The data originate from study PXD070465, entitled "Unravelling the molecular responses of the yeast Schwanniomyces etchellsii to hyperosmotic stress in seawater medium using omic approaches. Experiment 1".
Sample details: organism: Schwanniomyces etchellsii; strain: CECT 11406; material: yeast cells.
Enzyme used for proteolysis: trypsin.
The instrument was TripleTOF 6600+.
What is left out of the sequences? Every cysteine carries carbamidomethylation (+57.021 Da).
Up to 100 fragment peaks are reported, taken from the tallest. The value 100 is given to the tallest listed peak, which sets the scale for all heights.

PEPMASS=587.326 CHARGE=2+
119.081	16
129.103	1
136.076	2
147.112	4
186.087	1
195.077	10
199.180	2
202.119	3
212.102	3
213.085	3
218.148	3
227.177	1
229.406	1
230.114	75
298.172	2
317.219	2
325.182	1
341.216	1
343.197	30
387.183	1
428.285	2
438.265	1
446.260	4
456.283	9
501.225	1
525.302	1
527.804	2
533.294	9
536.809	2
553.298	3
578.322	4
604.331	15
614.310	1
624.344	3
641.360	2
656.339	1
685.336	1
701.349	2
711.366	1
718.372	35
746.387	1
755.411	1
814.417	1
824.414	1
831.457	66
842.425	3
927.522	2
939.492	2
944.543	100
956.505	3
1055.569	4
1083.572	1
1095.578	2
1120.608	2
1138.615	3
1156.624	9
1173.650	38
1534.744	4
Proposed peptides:
1) TQILNASEVAK: 0.99
Modifications: none
Chemical formula: C50H88N14O18
Cleavages seen: 10 of 10
Observed mass: 1172.637 Da
Peak identities:
y1	147.112
y2	218.148
y3	317.219
y4	446.260
y5	533.294
y6	604.331
y7	718.372
y8	831.457
y9	944.543
y10++	536.809
b2	230.114
b3	343.197
b4	456.283
b6	641.360
b9	956.505
y1-H2O	129.103
y7-NH3	701.349
y9-NH3	927.522
y10-NH3	1055.569
y10-H2O++	527.804
b2-H2O	212.102
b2-NH3	213.085
b3-H2O	325.182
b4-H2O	438.265
b5-NH3	553.298
b6-NH3	624.344
b7-NH3	711.366
a2	202.119
a4	428.285
prec-H2O++	578.322
prec	1173.650
NA internal	186.087
IL-CO internal	199.180
IL internal	227.177
ILN internal	341.216